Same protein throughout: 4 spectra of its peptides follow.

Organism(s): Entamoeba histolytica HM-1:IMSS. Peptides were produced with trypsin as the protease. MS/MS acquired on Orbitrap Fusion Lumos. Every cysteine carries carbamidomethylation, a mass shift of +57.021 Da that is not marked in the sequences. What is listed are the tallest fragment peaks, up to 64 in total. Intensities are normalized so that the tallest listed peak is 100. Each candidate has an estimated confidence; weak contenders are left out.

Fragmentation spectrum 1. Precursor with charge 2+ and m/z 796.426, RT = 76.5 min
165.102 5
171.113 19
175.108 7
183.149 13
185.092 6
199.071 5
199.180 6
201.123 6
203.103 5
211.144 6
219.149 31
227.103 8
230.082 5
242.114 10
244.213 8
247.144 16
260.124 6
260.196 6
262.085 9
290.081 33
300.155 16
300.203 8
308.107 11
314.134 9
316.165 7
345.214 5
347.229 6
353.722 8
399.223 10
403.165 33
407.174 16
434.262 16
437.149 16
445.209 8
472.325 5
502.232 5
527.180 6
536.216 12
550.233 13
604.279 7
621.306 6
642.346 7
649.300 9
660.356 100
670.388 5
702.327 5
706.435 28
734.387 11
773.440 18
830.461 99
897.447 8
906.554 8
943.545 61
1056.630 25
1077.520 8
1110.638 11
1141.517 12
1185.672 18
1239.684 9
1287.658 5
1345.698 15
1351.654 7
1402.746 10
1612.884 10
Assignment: VFCELLGLPESSLK - confident, 99%
Fragment assignments:
171.113: internal LG
183.149: internal LP-CO
201.123: internal SL
211.144: internal LP
219.149: a2
227.103: internal PE
247.144: b2
260.196: y2
262.085: internal CE-CO
290.081: internal CE
308.107: internal FC
314.134: internal PES
347.229: y3
403.165: internal CEL
407.174: b3
434.262: y4
437.149: internal FCE
536.216: b4
550.233: internal FCEL
621.306: a5
642.346: y6-H2O
649.300: b5
660.356: y6
773.440: y7
830.461: y8
943.545: y9
1056.630: y10
1185.672: y11
1345.698: y12
Likely interfering peptide: TTGIVM[+15.9949]DSGDGVSHTVPIYEGFSLPHAILR [z=4] - b2 203.103, b3 260.124, y4 472.325, y6 706.435, y8 906.554, y10 1110.638, y11 1239.684, y12 1402.746, y14 1612.884

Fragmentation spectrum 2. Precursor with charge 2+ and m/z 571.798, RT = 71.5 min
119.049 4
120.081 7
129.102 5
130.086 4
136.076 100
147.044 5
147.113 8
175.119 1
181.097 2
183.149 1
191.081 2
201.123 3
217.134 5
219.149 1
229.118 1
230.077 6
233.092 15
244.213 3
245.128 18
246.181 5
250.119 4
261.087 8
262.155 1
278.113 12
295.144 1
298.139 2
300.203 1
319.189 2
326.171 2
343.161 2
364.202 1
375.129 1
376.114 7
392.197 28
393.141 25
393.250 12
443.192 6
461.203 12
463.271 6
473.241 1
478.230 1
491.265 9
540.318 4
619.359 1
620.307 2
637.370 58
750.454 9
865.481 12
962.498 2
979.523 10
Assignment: YNDIPFFVK - confident, 99%
Fragment assignments:
120.081: F immonium
129.102: y1-H2O
130.086: y1-NH3
136.076: Y immonium
147.113: y1
201.123: internal DI-CO
217.134: internal PF-CO
229.118: internal DI
230.077: internal ND
245.128: internal PF
246.181: y2
250.119: a2
261.087: b2-NH3
278.113: b2
295.144: internal FF
319.189: y5^2+
326.171: internal DIP
343.161: internal NDI
375.129: b3-H2O
376.114: b3-NH3
392.197: internal PFF
393.141: b3
393.250: y3
473.241: internal DIPF
491.265: internal PFFV
540.318: y4
637.370: y5
750.454: y6
865.481: y7
962.498: y8-NH3
979.523: y8

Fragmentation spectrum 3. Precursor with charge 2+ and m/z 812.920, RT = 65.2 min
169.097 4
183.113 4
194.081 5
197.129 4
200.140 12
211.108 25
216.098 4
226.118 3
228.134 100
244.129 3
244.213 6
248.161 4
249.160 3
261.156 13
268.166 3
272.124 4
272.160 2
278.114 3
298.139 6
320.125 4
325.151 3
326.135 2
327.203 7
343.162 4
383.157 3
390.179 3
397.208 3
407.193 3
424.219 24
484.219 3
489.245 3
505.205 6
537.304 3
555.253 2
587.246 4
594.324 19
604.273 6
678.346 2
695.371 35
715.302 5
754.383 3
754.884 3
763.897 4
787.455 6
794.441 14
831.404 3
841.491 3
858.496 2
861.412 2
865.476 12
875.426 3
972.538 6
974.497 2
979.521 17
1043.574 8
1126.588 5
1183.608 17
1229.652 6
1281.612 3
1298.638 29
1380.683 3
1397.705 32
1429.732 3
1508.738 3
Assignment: VQVDGFNAVTGIYNK - confident, 99%
Fragment assignments:
200.140: a2
211.108: b2-NH3
228.134: b2
244.129: y2-NH3
261.156: y2
272.124: internal VDG
272.160: internal AVT
278.114: internal YN
320.125: internal DGF
327.203: b3
343.162: internal QVD
390.179: internal GFNA
407.193: y3-NH3
424.219: y3
537.304: y4
594.324: y5
678.346: y6-NH3
695.371: y6
754.383: y14-H2O^2+
754.884: y14-H2O^2+ isotope
794.441: y7
831.404: b8
865.476: y8
979.521: y9
1126.588: y10
1183.608: y11
1281.612: y12-NH3
1298.638: y12
1380.683: y13-NH3
1397.705: y13
1508.738: y14-NH3
Likely interfering peptide: VPAEWANAPLETVTK [z=2] - b2 197.129, y2 248.161, b3 268.166, b4 397.208, y7 787.455, y8 858.496, y9 972.538, y10 1043.574, y11 1229.652, y13 1429.732

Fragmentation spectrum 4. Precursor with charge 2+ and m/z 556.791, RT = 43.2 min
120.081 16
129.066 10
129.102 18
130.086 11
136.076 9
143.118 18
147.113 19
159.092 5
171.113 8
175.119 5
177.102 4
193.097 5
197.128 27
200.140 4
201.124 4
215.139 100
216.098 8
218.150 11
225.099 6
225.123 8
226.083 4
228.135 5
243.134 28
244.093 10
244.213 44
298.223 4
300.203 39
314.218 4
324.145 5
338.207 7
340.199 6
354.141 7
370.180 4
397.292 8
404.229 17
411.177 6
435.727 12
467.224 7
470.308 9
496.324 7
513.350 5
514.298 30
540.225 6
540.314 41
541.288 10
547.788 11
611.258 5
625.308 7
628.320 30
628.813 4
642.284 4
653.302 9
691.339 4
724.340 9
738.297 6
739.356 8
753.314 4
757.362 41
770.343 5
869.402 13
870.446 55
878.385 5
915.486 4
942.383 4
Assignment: EILESHWAK - confident, 99%
Fragment assignments:
129.102: y1-H2O
130.086: y1-NH3
147.113: y1
159.092: W immonium
200.140: y2-H2O
201.124: y2-NH3
215.139: a2
218.150: y2
225.099: internal SH
225.123: b2-H2O
243.134: b2
324.145: internal HW
338.207: b3-H2O
354.141: internal ESH
370.180: y6-H2O^2+
404.229: y3
411.177: internal SHW
435.727: y7^2+
467.224: internal LESH
541.288: y4
547.788: parent-H2O^2+
628.320: y5
691.339: b6-H2O
739.356: y6-H2O
757.362: y6
870.446: y7

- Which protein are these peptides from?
  Phosphoglucomutase (PGM, O15820).

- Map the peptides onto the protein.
  VQVDGFNAVTGIYNK (219-233), VFCELLGLPESSLK (235-248), YNDIPFFVK (317-325), EILESHWAK (412-420).

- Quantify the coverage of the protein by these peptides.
  Coverage: 47 of 553 residues, 8%.